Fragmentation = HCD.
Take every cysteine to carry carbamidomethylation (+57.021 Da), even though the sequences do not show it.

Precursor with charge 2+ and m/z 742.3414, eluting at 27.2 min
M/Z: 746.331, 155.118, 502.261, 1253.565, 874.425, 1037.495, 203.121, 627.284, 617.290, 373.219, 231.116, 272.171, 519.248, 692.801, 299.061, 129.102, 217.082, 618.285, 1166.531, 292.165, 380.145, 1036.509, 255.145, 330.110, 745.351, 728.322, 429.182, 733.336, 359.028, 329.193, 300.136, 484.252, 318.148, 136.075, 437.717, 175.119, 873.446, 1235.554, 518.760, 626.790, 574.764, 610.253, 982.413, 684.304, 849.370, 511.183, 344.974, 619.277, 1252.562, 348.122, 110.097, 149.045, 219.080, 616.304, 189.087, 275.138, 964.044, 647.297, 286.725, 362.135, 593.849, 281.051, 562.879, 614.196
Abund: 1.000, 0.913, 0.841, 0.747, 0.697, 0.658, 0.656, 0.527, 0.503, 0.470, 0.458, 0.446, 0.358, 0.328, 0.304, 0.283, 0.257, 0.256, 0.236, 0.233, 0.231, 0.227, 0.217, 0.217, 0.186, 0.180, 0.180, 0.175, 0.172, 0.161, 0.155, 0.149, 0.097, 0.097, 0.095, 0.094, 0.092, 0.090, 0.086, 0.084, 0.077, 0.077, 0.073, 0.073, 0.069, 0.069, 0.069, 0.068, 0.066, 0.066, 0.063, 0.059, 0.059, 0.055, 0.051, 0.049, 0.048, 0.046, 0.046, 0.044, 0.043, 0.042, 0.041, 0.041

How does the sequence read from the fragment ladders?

Since the precursor at m/z 742.3414 has charge 2+, its neutral mass is 1482.668 Da.

Take water plus a proton (19.018) as the start and read the y series from the C-terminus:
y1 175.119: +156.101 = R
y2 272.171: +97.052 = P
y3 373.219: +101.048 = T
y4 502.261: +129.042 = E
y5 617.290: +115.029 = tentatively D
y6 746.331: +129.041 = E
y7 874.425: +128.094 = K
y8 1037.495: +163.070 = Y
y9 1166.531: +129.036 = E
y10 1253.565: +87.034 = S
Spacing between the final y ion and MH+: 230.11 = a gap, perhaps M + V

Here is the b series, read from the N-terminus and starting from a proton (1.007):
b2 231.116: +230.109 = a gap, perhaps E + T, or M + V
b3 318.148: +87.032 = S
b5 610.253: +292.105 = a gap, perhaps E + Y
b? 982.413: +372.160 = tentatively W + W

So far the sequence reads [230.109 Da]SEYKE[115.029 Da]ETPR, with masses in place of the unread parts.

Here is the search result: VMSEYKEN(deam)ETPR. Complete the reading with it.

The gap of 230.109 is VM, calculated 230.109.
The gap of 115.029 is N(deam), calculated 115.027.
Total: 1482.666 Da calculated, 1482.668 Da from the precursor.

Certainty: 99%
Annotated peaks:
  175.119 y1
  272.171 y2
  373.219 y3
  502.261 y4
  617.290 y5
  746.331 y6
  874.425 y7
  437.717 y7(2+)
  1037.495 y8
  519.248 y8(2+)
  1166.531 y9
  1253.565 y10
  627.284 y10(2+)
  692.801 y11(2+)
  231.116 b2
  318.148 b3
  610.253 b5
  982.413 b8
  255.145 y2-NH3
  484.252 y4-H2O
  728.322 y6-H2O
  574.764 y9-H2O(2+)
  1235.554 y10-H2O
  618.285 y10-H2O(2+)
  300.136 b3-H2O
  429.182 b4-H2O
  203.121 a2
  733.336 precursor-H2O(2+)
  189.087 internal-SE-CO
  217.082 internal-SE
  219.080 internal-MS
  292.165 internal-YK
  330.110 internal-MSE-H2O
  348.122 internal-MSE
  362.135 internal-SEY-H2O
  380.145 internal-SEY
  511.183 internal-MSEY
  136.075 immonium Y